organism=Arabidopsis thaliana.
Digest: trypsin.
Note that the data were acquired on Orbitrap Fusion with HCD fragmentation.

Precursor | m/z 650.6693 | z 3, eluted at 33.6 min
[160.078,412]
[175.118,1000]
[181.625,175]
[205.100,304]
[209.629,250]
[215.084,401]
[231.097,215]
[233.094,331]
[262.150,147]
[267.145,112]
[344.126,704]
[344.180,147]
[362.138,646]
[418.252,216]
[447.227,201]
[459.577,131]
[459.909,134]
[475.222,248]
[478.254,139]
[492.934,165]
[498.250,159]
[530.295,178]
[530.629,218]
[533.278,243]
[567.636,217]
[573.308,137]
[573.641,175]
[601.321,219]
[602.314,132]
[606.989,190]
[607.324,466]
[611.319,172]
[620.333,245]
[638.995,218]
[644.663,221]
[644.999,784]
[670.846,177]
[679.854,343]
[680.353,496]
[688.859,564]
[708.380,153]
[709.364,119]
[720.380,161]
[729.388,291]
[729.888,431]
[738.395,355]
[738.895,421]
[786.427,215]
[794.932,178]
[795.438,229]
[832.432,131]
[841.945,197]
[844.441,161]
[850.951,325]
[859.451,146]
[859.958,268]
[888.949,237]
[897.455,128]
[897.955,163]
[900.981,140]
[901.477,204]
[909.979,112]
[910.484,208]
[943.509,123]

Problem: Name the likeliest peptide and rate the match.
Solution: MTEIVHQRPPIDDSRR
Assignment confidence: 99%
Other contenders: none found

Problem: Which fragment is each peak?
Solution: 175.118 = y_1 | 644.999 = parent-17^3+ | 344.126 = b_3-18 | 362.138 = b_3 | 688.859 = y_11^2+ | 680.353 = y_11-17^2+ | 729.888 = y_12-17^2+ | 738.895 = y_12^2+ iso1 | 215.084 = b_2-18 | 738.395 = y_12^2+ | 679.854 = y_11-18^2+ | 233.094 = b_2 | 850.951 = y_14-17^2+ | 205.100 = a_2 | 729.388 = y_12-18^2+ | 859.958 = y_14^2+ iso1 | 209.629 = y_3^2+ | 475.222 = b_4 | 620.333 = y_10^2+ | 533.278 = y_4 | 795.438 = y_13^2+ iso1 | 644.663 = parent-18^3+ | 530.629 = y_13^3+ iso1 | 418.252 = y_3 | 786.427 = y_13-17^2+ | 231.097 = int(TE) | 910.484 = y_15^2+ iso1 | 901.477 = y_15-17^2+ | 447.227 = a_4 | 606.989 = y_15^3+ | 794.932 = y_13^2+ | 530.295 = y_13^3+ | 573.641 = y_14^3+ iso1 | 611.319 = y_10-18^2+ | 344.180 = int(TEI) | 859.451 = y_14^2+ | 900.981 = y_15-18^2+ | 478.254 = y_8^2+ | 573.308 = y_14^3+ | 709.364 = b_12^2+ | 267.145 = y_4^2+ | 909.979 = y_15^2+